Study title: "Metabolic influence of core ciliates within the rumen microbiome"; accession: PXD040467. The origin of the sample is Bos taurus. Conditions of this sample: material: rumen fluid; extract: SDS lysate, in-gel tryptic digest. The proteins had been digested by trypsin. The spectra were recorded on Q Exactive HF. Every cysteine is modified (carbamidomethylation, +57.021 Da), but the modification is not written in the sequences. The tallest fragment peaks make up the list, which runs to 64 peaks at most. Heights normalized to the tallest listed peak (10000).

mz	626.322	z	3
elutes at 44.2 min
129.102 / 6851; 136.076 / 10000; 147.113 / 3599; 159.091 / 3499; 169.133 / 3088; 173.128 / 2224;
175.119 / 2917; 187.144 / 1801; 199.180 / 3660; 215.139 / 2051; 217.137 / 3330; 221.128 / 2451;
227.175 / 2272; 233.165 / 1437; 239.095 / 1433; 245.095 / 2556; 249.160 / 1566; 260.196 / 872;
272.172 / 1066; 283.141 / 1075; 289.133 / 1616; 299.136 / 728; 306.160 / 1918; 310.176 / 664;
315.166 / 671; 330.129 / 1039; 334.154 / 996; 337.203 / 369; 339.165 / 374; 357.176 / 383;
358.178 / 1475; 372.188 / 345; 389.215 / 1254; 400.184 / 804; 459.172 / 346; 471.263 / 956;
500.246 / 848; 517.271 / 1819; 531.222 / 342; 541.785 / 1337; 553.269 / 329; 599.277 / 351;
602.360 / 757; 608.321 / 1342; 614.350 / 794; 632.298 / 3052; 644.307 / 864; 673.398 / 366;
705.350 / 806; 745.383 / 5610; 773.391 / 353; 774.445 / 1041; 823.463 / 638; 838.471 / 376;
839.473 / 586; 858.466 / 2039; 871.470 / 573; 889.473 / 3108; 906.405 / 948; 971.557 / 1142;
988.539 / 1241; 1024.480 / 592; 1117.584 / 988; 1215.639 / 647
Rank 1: IMSQTTPM[Oxidation]LILDQGNAK - 0.99
Share of listed intensity explained: 36% | Bond coverage: 8 of 16 | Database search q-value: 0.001 | From protein: BPI fold-containing family B member 1 (BPIFB1, Q8SPF8) | Organism: Bos taurus | Order taken from the database: I1-T6, P7-M8, G14-A16
Peak assignments:
ion	m/z
y1-18	129.102
y1	147.113
a2	217.137
y3-17	315.166
internal-LDQ	357.176
internal-PM[Oxidation]L	358.178
y4-17	372.188
y4	389.215
internal-PM[Oxidation]LI	471.263
y5-17	500.246
y5	517.271
y11^2	608.321
y6	632.298
b6-18	644.307
y7	745.383
y8	858.466
b8	906.405
y9	971.557
y11	1215.639